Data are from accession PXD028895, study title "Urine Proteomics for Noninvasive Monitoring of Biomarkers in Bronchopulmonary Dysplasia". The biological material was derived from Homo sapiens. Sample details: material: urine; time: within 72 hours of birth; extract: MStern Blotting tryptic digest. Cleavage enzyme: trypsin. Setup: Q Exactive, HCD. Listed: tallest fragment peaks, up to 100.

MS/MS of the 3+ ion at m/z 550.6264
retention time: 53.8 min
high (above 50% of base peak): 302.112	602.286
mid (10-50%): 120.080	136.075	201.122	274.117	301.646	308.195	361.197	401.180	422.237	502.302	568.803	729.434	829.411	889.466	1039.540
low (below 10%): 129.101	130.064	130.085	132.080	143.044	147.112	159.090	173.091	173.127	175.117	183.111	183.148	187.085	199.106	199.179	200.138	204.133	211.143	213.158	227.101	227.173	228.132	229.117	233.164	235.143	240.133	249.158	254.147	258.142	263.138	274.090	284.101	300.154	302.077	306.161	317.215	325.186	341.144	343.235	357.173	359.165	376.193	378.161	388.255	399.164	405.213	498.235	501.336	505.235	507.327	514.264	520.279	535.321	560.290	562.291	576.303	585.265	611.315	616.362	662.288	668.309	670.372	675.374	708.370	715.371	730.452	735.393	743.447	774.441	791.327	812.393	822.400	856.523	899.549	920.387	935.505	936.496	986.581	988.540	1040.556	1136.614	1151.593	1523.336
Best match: DWVIPPINLPENSR, 99%
Chemical formula: C75H116N20O22 | Monoisotopic mass: 1648.8573 Da | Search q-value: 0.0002 | Source protein: Cadherin-2 (CDH2, P19022) | Residues: 160-173 | Organism: Homo sapiens | Order taken from the database: D1-W2, N12-S13
Ion assignments:
175.117,y1+
376.193,y3+
505.235,y4+
602.286,y5+
301.646,y5++
715.371,y6+
829.411,y7+
1039.540,y9+
520.279,y9++
568.803,y10++
302.112,b2+
401.180,b3+
514.264,b4+
611.315,b5+
708.370,b6+
359.165,y3-NH3+
585.265,y5-NH3+
812.393,y7-NH3+
560.290,y10-NH3++
284.101,b2-H2O+
274.117,a2+
183.148,int. IP-CO
199.106,int. PE-CO
200.138,int. IN-CO
211.143,int. IP
213.158,int. VI
227.101,int. PE
228.132,int. IN
308.195,int. IPP
325.186,int. PIN
341.144,int. PEN
422.237,int. PPIN
535.321,int. PPINL
159.090,immonium W